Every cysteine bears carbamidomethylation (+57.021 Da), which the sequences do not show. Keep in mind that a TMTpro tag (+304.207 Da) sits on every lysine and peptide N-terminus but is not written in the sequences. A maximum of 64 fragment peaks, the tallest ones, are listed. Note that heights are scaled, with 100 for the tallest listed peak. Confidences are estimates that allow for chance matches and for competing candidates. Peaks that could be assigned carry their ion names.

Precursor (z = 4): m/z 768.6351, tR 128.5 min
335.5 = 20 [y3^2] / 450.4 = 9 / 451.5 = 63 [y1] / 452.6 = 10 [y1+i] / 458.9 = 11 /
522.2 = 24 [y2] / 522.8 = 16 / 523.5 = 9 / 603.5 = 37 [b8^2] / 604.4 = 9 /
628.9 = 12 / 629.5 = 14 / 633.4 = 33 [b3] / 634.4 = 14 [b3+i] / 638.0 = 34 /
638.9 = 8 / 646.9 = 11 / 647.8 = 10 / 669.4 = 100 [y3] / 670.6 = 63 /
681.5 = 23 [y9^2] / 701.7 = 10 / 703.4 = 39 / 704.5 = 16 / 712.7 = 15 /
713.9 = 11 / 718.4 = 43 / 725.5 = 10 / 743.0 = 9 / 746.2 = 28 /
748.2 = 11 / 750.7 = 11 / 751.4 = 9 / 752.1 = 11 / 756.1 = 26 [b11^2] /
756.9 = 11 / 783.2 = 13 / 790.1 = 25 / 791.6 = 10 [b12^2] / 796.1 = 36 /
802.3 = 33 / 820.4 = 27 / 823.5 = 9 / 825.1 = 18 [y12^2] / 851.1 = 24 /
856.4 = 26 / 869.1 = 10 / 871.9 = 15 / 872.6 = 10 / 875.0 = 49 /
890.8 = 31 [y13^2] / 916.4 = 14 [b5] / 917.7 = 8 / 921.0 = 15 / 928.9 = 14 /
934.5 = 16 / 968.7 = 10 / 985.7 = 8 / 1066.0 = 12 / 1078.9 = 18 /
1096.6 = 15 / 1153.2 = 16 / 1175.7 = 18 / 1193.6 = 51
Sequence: TINPWSDSSMSAEEFTDTVFAK
Confidence in the match: good
Calculated monoisotopic mass: 3070.5091 Da
Share of listed intensity explained: 31%
Source protein: Guanylyl cyclase-activating protein 1 (Guca1a, P43081)
Residues: 121-142
Organism: Mus musculus
Neutral mass: 3070.511 Da

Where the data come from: The sample analysed here came from Mus musculus. Experimental condition: material: retina; mixed conditions: nine mouse strains at 4, 12 and 18 months, both sexes, plus pooled carrier channel. Enzyme used for proteolysis: trypsin. Measured on Orbitrap Eclipse (CID). Fragments were measured at unit resolution, so match them within 0.5 m/z.